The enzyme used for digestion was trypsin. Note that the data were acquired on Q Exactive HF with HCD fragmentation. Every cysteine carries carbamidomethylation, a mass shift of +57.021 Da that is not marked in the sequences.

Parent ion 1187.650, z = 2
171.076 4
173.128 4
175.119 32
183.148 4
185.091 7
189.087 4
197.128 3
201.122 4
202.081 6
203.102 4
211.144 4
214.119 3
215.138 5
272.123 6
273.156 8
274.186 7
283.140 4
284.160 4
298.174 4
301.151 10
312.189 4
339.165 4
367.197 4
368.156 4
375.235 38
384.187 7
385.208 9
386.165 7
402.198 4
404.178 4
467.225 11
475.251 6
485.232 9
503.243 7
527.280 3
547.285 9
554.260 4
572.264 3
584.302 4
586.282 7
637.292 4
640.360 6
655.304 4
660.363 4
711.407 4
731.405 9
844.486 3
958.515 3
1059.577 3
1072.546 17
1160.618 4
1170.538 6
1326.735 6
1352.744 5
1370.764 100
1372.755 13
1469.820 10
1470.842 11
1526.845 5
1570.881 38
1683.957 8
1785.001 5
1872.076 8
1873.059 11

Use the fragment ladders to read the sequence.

Taking the precursor at m/z 1187.650 with its charge of 2+, we get a neutral mass of 2373.285 Da.

y ladder, read from the C-terminal end, beginning with water plus a proton (19.018):
y1 175.119: +156.101 = R
y2 274.186: +99.067 = V
y3 375.235: +101.049 = T
y5 547.285: +172.050 = a gap, perhaps D + G
y6 660.363: +113.078 = L/I
y7 731.405: +71.042 = A
y8 844.486: +113.081 = L/I
y9 958.515: +114.029 = N
y10 1059.577: +101.062 = T
y11 1160.618: +101.041 = T
y13 1370.764: +210.146 = a gap, perhaps L/I + P
y14 1469.820: +99.056 = V
y15 1570.881: +101.061 = T
y16 1683.957: +113.076 = L/I
y17 1785.001: +101.044 = T
Last y ion to MH+: 589.29 = residues not identified by this step

The b series is read from the N-terminus and starts from a proton (1.007):
b2 203.102: +202.095 = a gap, perhaps A + M, or T + T
b(n) 404.178: +201.076 = a gap, perhaps N + S
b(n) 503.243: +99.065 = V

From b 503.243, y 1785.001 and the neutral mass: 87.06 = S

These singly charged ions give only part of the sequence: <gap 202.095><gap 201.076>VSTLTV<gap 210.146>TTNLAL<gap 172.050>TVR. I and L are not distinguished.

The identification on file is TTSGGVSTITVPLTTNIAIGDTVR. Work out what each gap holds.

The gap of 202.095 is TT, calculated 202.095.
The gap of 201.076 is SGG, calculated 201.075.
The gap of 210.146 is PL, calculated 210.137.
The gap of 172.050 is GD, calculated 172.048.
Total: 2373.275 Da calculated, 2373.285 Da from the precursor.

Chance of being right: 99%
Fragment annotation:
* 171.076 = internal TS-H2O
* 173.128 = internal TV-CO
* 175.119 = y1
* 183.148 = internal PL-CO
* 185.091 = b2-H2O
* 189.087 = internal TS
* 197.128 = internal VP
* 201.122 = internal TV
* 202.081 = internal SGG
* 203.102 = b2
* 211.144 = internal PL
* 214.119 = internal GGV
* 215.138 = internal TI
* 272.123 = b3-H2O
* 274.186 = y2
* 298.174 = internal TVP
* 301.151 = internal SGGV
* 312.189 = internal PLT
* 375.235 = y3
* 386.165 = b5-H2O
* 404.178 = b5
* 475.251 = a6
* 485.232 = b6-H2O
* 503.243 = b6
* 527.280 = internal PLTTN
* 547.285 = y5
* 572.264 = b7-H2O
* 640.360 = internal PLTTNI
* 660.363 = y6
* 731.405 = y7
* 844.486 = y8
* 958.515 = y9
* 1059.577 = y10
* 1160.618 = y11
* 1352.744 = y13-H2O
* 1370.764 = y13
* 1469.820 = y14
* 1570.881 = y15
* 1683.957 = y16
* 1785.001 = y17
* 1872.076 = y18